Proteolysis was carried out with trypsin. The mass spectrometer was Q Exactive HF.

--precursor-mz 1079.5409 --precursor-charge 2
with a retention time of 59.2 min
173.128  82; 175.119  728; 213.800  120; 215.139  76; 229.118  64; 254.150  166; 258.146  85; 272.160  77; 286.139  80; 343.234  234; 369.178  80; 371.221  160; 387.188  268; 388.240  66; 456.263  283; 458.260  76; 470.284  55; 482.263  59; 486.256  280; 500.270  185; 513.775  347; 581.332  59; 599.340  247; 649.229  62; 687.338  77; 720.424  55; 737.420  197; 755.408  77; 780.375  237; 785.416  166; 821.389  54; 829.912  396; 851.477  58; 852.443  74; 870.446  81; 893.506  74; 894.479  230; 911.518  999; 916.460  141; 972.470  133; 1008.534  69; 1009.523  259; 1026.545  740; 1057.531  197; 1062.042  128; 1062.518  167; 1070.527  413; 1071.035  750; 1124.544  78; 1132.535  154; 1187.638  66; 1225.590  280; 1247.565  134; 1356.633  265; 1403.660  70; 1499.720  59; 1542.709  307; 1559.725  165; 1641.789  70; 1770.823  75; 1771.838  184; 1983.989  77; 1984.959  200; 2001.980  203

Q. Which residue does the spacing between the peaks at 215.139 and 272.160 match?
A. The observed gap, 57.021, agrees with the residue mass of glycine (G), 57.021.

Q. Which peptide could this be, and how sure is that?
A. ITGVEVWMTDDSSHLVGRR
Certainty: near certain, 99%

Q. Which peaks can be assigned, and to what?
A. 175.119 y1 +R | 388.240 y3 +GR | 911.518 y8 | 1026.545 y9 +D | 513.775 y9²⁺ | 687.338 y12²⁺ +MTD | 1559.725 y13 +W | 780.375 y13²⁺ | 829.912 y14²⁺ +V | 972.470 y17²⁺ +GVE | 215.139 b2 +IT | 272.160 b3 +G | 500.270 b5 +VE | 599.340 b6 +V | 785.416 b7 +W | 916.460 b8 +M | 1132.535 b10 +TD | 1247.565 b11 +D | 1770.823 b16 | 1983.989 b18 +GR | 371.221 y3-NH3 | 470.284 y4-NH3 | 720.424 y6-NH3 | 893.506 y8-H2O | 894.479 y8-NH3 | 1008.534 y9-H2O | 1009.523 y9-NH3 | 1124.544 y10-NH3 | 1225.590 y11-NH3 | 1356.633 y12-NH3 | 1542.709 y13-NH3 | 1641.789 y14-NH3 | 821.389 y14-NH3²⁺ | 254.150 b3-H2O | 482.263 b5-H2O | 581.332 b6-H2O | 1070.527 precursor-H2O²⁺ | 1071.035 precursor-NH3²⁺ | 229.118 int(VE) | 258.146 int(TGV) | 286.139 int(GVE) | 387.188 int(TGVE)

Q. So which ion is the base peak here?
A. At m/z 911.518 the ion is y8, which denotes the last 8 residues (SSHLVGRR), charge 1+.